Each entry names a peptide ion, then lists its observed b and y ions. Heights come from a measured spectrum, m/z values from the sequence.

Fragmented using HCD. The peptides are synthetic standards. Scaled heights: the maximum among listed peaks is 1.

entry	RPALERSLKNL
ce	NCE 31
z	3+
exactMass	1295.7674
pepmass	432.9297
                mz Relative intensity                Ion
           132.102              0.153                y1+
           246.145              0.062                y2+
           325.198              0.106                b3+
           362.217              0.094               b6++
           374.240              0.031                y3+
           405.733              0.161               b7++
           438.282              0.058                b4+
           462.275              0.277               b8++
           526.322              1.000               b9++
           567.325              0.049                b5+
           583.344              0.396              b10++

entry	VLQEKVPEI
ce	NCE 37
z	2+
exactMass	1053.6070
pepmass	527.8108
                mz Relative intensity                Ion
           132.102              0.309                y1+
           213.160              0.303                b2+
           261.145              0.042                y2+
           341.218              0.114                b3+
           358.197              1.000                y3+
           457.266              0.162                y4+
           470.261              0.082                b4+
           585.361              0.070                y5+
           598.356              0.282                b5+
           697.424              0.193                b6+
           714.403              0.090                y6+
           842.462              0.049                y7+

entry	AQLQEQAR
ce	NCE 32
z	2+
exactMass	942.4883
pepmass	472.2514
                mz Relative intensity                Ion
           175.119              0.454                y1+
           200.103              0.686                b2+
           246.156              0.143                y2+
           374.215              0.160                y3+
           503.257              0.329                y4+
           631.316              0.548                y5+
           744.400              1.000                y6+

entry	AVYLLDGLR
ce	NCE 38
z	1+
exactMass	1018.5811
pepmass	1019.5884
                mz Relative intensity                Ion
           171.113              0.153                b2+
           175.119              0.400                y1+
           288.203              0.018                y2+
           334.176              0.557                b3+
           345.224              1.000                y3+
           447.260              0.117                b4+
           460.251              0.043                y4+
           560.344              0.017                b5+
           573.336              0.021                y5+
           675.371              0.010                b6+
           686.420              0.016                y6+
           732.393              0.019                b7+
           849.483              0.018                y7+

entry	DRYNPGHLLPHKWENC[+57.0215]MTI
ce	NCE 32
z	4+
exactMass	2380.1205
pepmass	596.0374
                mz Relative intensity                Ion
           132.102              0.744                y1+
           233.150              0.524                y2+
           352.162              0.045               b6++
           420.691              1.000               b7++
           434.223              0.020             b11+++
           476.921              0.099             b12+++
           477.233              0.861               b8++
           533.775              0.492               b9++
           538.948              0.029             b13+++
           549.242              0.185                b4+
           581.962              0.078             b14+++
           582.301              0.143              b10++
           619.976              0.105             b15+++
           650.831              0.118              b11++
           673.320              0.291             b16+++
           703.316              0.344                b6+
           714.878              0.067              b12++
           840.375              0.096                b7+
           953.459              0.040                b8+
          1009.476              0.033              b16++
          1066.543              0.087                b9+

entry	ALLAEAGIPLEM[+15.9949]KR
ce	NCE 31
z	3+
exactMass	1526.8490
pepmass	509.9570
                mz Relative intensity                Ion
           175.119              0.053                y1+
           185.128              0.576                b2+
           298.213              0.124                b3+
           303.214              0.010                y2+
           346.692              0.005               y5++
           369.250              0.022                b4+
           395.218              0.473               y6++
           450.249              0.026                y3+
           451.760              0.029               y7++
           480.271              0.072               y8++
           498.292              0.005                b5+
           515.789              0.157               y9++
           569.329              0.004                b6+
           579.292              0.049                y4+
           580.311              0.175              y10++
           615.829              0.313              y11++
           626.351              0.014                b7+
           672.371              0.244              y12++
           677.376              0.005              b13++
           692.376              0.043                y5+
           728.913              0.010              y13++
           789.429              1.000                y6+
           902.513              0.021                y7+
           959.534              0.076                y8+
          1030.571              0.047                y9+
          1159.614              0.016               y10+

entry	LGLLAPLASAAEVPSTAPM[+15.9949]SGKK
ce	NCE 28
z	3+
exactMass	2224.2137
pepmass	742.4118
                mz Relative intensity                Ion
           147.113              0.056                y1+
           171.113              0.084                b2+
           284.197              0.464                b3+
           397.281              0.081                b4+
           468.318              0.133                b5+
           510.263              0.241              y10++
           559.797              0.048              y11++
           624.319              0.019              y12++
           734.387              0.065                y7+
           738.872              0.071              y15++
           774.390              0.073              y16++
           830.932              0.031              y17++
           835.434              0.068                y8+
           879.459              1.000              y18++
           914.977              0.360              y19++
           922.466              0.049                y9+
           971.519              0.160              y20++
          1019.519              0.470               y10+
          1056.572              0.068              y22++
          1107.641              0.044               b12+
          1118.587              0.069               y11+
          1247.630              0.037               y12+
          1318.667              0.047               y13+